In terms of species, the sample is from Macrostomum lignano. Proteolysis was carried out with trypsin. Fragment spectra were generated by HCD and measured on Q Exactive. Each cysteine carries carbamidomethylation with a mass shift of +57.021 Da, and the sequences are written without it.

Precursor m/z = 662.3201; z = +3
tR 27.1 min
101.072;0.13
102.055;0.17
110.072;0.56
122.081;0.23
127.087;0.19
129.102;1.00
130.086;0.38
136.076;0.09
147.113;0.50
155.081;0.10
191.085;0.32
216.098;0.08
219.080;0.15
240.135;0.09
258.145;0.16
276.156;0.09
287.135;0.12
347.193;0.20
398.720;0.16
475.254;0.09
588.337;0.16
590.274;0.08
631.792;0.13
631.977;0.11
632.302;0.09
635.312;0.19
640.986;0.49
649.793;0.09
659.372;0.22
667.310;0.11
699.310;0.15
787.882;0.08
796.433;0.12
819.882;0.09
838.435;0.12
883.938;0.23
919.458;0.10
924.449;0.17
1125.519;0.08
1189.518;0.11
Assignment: M[+15.9949]ADELRAEQEHALQAEK
Certainty: very strong, 99%
Elemental formula: C81H133N25O31S
Calculated monoisotopic mass: 1983.9320 Da
Mass error: +3.3 ppm
Explained intensity: 74%
Bond coverage: 9 of 16
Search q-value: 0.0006
Order not fixed by the main ion series: D3-E10
Marked peaks:
101.072  imm Q
102.055  imm E
110.072  imm H
129.102  y1-H2O
130.086  y1-NH3
147.113  y1
155.081  b2-CH4SO
191.085  a2
219.080  b2
258.145  y2-H2O
276.156  y2
347.193  y3
398.720  y7++
475.254  y4
588.337  y5
640.986  prec-CH4SO+++
659.372  y6
699.310  b12++
796.433  y7
819.882  b14++
883.938  y15++
919.458  y16++
1125.519  b10-CH4SO
1189.518  b10